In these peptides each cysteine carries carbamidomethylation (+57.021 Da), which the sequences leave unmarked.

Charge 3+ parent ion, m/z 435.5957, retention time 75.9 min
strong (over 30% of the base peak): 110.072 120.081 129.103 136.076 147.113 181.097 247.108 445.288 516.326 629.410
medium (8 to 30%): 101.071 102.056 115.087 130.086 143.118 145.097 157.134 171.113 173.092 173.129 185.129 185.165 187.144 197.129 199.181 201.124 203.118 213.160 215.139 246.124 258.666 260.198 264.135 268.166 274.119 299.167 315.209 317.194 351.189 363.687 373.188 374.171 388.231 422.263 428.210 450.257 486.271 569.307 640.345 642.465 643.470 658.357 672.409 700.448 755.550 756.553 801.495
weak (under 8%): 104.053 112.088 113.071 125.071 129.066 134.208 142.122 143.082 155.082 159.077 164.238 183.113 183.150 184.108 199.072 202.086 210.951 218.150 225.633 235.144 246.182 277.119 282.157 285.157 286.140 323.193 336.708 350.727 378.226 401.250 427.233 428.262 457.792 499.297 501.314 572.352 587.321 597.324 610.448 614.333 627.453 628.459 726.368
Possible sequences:
* QYVLTALAARAK	99%
Molecular formula: C59H101N17O16
Monoisotopic mass: 1303.7612 Da
Share of listed intensity explained: 41%
Bonds covered: 8 of 11
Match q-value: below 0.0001
Source protein: Spermatogenesis-defective protein 39 homolog (Vipas39, Q8BGQ1)
Location: 366-377
Species: Mus musculus
Observed mass: 1303.765 Da
Explained peaks: a1 = 101.071, Imm-R-NH3 = 112.088, y1-H2O = 129.103, y1-NH3 = 130.086, Imm-Y = 136.076, y1 = 147.113, y2-NH3 = 201.124, y2 = 218.150, y5^2 = 258.666, a2 = 264.135, b2-H2O = 274.119, y6^2 = 315.209, y7^2 = 350.727, b3-H2O = 373.188, b3-NH3 = 374.171, y8^2 = 401.250, y4-NH3 = 428.262, y4 = 445.288, y9^2 = 457.792, b4-H2O = 486.271, y5-NH3 = 499.297, y5 = 516.326, b5-H2O = 587.321, y6 = 629.410, b6-H2O = 658.357, y7 = 700.448, y8 = 801.495

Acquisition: In terms of species, the sample is from Mus musculus. Sample details: fraction: SAX fraction pH 11. The digest was prepared with trypsin. The spectra were recorded with HCD fragmentation.